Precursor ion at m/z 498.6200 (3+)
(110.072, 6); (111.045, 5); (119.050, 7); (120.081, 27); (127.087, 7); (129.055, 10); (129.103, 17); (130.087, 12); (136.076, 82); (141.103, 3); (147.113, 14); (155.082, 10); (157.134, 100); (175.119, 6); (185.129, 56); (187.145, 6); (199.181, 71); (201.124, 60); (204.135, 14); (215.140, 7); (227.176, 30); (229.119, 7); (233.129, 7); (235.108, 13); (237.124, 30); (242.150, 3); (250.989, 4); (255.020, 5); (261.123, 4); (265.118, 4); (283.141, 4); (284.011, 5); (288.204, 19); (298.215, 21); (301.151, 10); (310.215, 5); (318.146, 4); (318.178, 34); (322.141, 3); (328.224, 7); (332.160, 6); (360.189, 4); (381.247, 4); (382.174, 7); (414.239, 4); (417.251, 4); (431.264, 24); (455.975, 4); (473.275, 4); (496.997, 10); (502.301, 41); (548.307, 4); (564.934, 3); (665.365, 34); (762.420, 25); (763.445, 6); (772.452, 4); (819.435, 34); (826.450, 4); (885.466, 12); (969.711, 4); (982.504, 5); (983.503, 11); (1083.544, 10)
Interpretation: ALLITYGPYAINGK
Confidence: 0.99
Mods: none
Theoretical neutral mass: 1492.8290 Da
Error: +6.2 ppm
Intensity explained: 74%
Backbone bonds with an ion: 12 of 13
Species: Homo sapiens
Order taken from the database: A1-L2
Ions assigned:
m/z 147.11: y1
m/z 204.14: y2
m/z 318.18: y3
m/z 431.26: y4
m/z 502.30: y5
m/z 665.37: y6
m/z 762.42: y7
m/z 819.44: y8
m/z 982.50: y9
m/z 1083.54: y10
m/z 185.13: b2
m/z 298.22: b3
m/z 129.10: y1-18
m/z 130.09: y1-17
m/z 301.15: y3-17
m/z 414.24: y4-17
m/z 157.13: a2
m/z 127.09: internal GP-28
m/z 155.08: internal GP
m/z 187.15: internal IT-28
m/z 199.18: internal LL-28
m/z 215.14: internal IT
m/z 227.18: internal LL
m/z 233.13: internal PY-28
m/z 235.11: internal YA
m/z 237.12: internal TY-28
m/z 261.12: internal PY
m/z 265.12: internal TY
m/z 310.22: internal LIT-18
m/z 318.15: internal YGP
m/z 322.14: internal TYG
m/z 328.22: internal LIT
m/z 332.16: internal PYA
m/z 136.08: Imm-Y

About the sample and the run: The biological material was derived from Homo sapiens. Experimental condition: strain: HEK293T; material: cells; method: Q Exactive, data-dependent MS/MS. Digestion of the proteins employed trypsin. The data were collected using HCD fragmentation.